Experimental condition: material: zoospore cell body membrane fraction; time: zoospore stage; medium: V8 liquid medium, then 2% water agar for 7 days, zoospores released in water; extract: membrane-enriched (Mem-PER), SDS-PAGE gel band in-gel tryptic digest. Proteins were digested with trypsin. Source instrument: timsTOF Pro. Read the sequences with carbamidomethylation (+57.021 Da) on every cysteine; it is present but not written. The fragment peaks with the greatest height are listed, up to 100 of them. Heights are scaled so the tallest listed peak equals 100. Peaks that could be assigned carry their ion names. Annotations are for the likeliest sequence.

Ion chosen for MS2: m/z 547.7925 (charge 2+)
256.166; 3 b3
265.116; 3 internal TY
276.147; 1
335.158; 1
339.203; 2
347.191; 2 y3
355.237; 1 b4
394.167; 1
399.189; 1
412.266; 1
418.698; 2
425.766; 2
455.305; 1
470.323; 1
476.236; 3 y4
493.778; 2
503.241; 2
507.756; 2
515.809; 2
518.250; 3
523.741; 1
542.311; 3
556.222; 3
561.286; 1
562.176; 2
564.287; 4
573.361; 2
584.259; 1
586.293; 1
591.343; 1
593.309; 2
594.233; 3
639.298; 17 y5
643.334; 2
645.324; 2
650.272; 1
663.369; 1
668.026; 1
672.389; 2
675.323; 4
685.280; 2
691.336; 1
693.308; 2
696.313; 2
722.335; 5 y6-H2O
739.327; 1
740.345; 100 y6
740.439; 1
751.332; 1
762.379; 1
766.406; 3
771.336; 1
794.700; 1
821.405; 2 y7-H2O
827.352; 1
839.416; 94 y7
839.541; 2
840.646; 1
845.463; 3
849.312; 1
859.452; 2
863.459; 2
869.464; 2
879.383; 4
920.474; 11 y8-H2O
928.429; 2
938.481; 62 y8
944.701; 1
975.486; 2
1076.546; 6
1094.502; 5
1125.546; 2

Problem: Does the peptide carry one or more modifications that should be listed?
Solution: Nope.

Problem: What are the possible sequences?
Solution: GVVVTYEAEK (prob. 0.99)

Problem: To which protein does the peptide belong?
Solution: B30.2/SPRY domain-containing protein (L916_09303, W2IYS9), residues 2296 to 2305 (not unique: other genes encoding it, 3).

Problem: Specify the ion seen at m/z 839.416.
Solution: m/z 839.416 is y7: the last 7 residues (VTYEAEK), charge 1+.